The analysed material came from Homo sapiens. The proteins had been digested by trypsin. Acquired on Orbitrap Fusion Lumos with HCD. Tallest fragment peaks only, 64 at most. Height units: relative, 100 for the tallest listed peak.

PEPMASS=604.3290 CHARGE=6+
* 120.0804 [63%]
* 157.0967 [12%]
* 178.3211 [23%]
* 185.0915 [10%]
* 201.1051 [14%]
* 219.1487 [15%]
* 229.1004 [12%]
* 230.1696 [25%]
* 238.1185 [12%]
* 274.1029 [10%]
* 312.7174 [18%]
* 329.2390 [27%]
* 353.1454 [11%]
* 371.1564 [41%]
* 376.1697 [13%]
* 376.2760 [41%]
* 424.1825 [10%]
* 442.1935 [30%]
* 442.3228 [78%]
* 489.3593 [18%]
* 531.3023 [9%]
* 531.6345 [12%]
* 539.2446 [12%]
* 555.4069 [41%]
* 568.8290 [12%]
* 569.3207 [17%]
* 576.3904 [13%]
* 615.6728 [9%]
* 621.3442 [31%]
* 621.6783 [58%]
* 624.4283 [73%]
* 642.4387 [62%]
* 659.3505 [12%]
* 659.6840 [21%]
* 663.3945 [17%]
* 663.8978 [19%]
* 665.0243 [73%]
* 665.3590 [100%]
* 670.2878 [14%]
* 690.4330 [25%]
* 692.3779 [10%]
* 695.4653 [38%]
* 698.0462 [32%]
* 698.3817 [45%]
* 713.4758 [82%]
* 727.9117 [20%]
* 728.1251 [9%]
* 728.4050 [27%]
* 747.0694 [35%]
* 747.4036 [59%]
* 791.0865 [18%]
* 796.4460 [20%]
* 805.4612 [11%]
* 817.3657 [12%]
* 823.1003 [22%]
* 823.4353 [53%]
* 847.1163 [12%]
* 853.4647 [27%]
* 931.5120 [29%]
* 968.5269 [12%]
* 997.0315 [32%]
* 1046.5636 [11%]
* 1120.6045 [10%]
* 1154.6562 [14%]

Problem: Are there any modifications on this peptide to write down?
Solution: Yes (a TMT 6/10/11-plex tag on the N-terminus, a TMT 6/10/11-plex tag on K21 and a TMT 6/10/11-plex tag on K27).

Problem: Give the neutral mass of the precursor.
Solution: The value is 3619.930 Da, the product of (m/z − 1.00728) and 6.

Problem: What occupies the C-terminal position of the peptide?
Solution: Lysine, symbol K.

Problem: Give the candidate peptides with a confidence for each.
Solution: [+229.1629]-VIISAPSADAPMFVMGVNHEK[+229.1629]YDNSLK[+229.1629] 99%

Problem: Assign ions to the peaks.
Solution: 376.2760 [y1]; 489.3593 [y2]; 576.3904 [y3]; 690.4330 [y4]; 805.4612 [y5]; 968.5269 [y6]; 663.3945 [y7++]; 727.9117 [y8++]; 796.4460 [y9++]; 531.3023 [y9+++]; 853.4647 [y10++]; 931.5120 [y12++]; 621.3442 [y12+++]; 997.0315 [y13++]; 665.0243 [y13+++]; 1046.5636 [y14++]; 698.0462 [y14+++]; 747.0694 [y15+++]; 823.1003 [y17+++]; 329.2390 [b1]; 442.3228 [b2]; 555.4069 [b3]; 642.4387 [b4]; 713.4758 [b5]; 1154.6562 [b10]; 624.4283 [b4-H2O]; 695.4653 [b5-H2O]; 157.0967 [int(GV)]; 185.0915 [int(PS)]; 201.1051 [int(PM-CO)]; 229.1004 [int(PM)]; 274.1029 [int(SAD)]; 371.1564 [int(PSAD)]; 376.1697 [int(PMF)]; 442.1935 [int(PSADA)]; 539.2446 [int(PSADAP)]; 120.0804 [Imm-F]; 230.1696 [intact tag]; 531.6345 [y9+++ isotope]; 621.6783 [y12+++ isotope]; 663.8978 [y7++ isotope]; 665.3590 [y13+++ isotope]; 698.3817 [y14+++ isotope]; 747.4036 [y15+++ isotope]; 823.4353 [y17+++ isotope]

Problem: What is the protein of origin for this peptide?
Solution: Glyceraldehyde-3-phosphate dehydrogenase (GAPDH, P04406), residues 119 to 145.